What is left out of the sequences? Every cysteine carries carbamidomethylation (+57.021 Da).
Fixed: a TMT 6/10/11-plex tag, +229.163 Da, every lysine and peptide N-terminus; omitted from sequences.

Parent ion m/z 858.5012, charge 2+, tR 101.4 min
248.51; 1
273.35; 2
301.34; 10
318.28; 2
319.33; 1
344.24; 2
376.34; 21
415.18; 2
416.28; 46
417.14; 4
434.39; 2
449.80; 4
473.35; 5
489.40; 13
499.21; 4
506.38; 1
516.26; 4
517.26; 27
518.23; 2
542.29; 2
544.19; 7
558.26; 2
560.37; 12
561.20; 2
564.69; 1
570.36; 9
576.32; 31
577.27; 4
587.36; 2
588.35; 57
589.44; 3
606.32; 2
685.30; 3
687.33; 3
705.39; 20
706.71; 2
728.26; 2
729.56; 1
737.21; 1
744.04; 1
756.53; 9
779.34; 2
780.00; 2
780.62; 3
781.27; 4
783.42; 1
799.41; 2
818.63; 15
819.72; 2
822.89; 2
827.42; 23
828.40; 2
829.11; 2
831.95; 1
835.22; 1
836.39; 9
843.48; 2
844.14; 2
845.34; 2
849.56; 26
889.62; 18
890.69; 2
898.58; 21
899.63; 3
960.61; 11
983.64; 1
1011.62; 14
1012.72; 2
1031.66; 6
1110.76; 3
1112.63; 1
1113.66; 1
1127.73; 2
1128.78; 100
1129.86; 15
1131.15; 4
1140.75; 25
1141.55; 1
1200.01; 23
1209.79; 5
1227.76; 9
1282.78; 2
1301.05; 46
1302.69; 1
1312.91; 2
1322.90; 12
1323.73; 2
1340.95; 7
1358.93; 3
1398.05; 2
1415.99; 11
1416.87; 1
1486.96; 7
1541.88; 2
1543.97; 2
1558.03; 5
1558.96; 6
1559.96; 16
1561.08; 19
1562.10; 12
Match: AN[+0.9840]TAPAAAIESIK
Match probability: 0.98
Chemical formula: C70[13C]8H132N16[15N]2O24; Cleavages seen: 12 of 12; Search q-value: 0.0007; Organism: Paratrimastix pyriformis; Neutral mass: 1714.988 Da
Peak annotations: a1+ = 273.35 | b1+ = 301.34 | y1+ = 376.34 | b2+ = 416.28 | b2+ isotope = 417.14 | y2+ = 489.40 | b3-H2O+ = 499.21 | b3+ = 517.26 | b3+ isotope = 518.23 | a4+ = 560.37 | b4-H2O+ = 570.36 | y3+ = 576.32 | y3+ isotope = 577.27 | b4+ = 588.35 | b4+ isotope = 589.44 | b5+ = 685.30 | y4+ = 705.39 | b6+ = 756.53 | y5+ = 818.63 | y5+ isotope = 819.72 | b7+ = 827.42 | b7+ isotope = 828.40 | precursor-H2O++ = 849.56 | y6+ = 889.62 | y6+ isotope = 890.69 | b8+ = 898.58 | b8+ isotope = 899.63 | y7+ = 960.61 | b9+ = 1011.62 | b9+ isotope = 1012.72 | y8+ = 1031.66 | y9-H2O+ = 1110.76 | y9+ = 1128.78 | y9+ isotope = 1129.86 | b10+ = 1140.75 | b11-H2O+ = 1209.79 | b11+ = 1227.76 | y11+ = 1301.05 | b12-H2O+ = 1322.90 | y12+ = 1415.99 | y12+ isotope = 1416.87

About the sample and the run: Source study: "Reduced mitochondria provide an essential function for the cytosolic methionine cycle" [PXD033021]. The sample was obtained from Paratrimastix pyriformis. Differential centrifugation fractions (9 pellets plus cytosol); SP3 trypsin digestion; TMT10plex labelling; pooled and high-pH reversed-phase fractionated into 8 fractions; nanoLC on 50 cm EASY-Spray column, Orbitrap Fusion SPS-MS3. The sample: material: cells; tmt channels: differential centrifugation subcellular fractions (LOPIT). Digest: trypsin. MS2 spectra: CID, acquired on Orbitrap Fusion. MS2 resolution: low (0.5 m/z tolerance).